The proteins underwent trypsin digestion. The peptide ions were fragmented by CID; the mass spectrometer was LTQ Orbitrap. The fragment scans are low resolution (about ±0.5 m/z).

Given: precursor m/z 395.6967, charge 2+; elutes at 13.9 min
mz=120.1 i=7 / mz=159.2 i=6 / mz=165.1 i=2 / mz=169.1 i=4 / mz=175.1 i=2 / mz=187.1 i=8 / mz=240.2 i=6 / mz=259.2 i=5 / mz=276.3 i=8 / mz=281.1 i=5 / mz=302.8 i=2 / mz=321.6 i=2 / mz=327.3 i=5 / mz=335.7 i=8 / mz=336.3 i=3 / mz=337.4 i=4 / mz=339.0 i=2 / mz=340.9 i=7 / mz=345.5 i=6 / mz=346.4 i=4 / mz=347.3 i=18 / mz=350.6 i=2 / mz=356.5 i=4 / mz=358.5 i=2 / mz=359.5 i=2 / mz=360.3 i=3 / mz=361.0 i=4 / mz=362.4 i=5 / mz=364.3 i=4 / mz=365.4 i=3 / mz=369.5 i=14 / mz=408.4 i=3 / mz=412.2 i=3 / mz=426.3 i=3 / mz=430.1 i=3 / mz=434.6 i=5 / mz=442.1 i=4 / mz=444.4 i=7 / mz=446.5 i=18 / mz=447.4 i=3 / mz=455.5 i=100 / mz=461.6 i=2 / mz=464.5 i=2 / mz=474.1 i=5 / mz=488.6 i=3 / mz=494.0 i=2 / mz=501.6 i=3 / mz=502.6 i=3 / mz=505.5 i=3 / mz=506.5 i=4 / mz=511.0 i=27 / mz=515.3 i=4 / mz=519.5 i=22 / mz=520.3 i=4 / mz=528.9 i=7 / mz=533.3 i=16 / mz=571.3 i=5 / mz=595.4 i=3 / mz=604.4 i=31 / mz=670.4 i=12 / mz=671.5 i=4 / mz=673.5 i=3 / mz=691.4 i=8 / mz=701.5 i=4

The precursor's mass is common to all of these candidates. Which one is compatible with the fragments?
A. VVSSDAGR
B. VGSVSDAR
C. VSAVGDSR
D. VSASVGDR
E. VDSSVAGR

D, VSASVGDR.

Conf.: near certain
Ion assignments: y6 604.4; y4 446.5; y3 347.3; y5 533.3; b2 187.1; y7 691.4; b5 444.4; b3-H2O 240.2; a2 159.2; b4-H2O 327.3; y5-H2O 515.3; b2-H2O 169.1; y4+i 447.4; b5-H2O 426.3; y7-H2O 673.5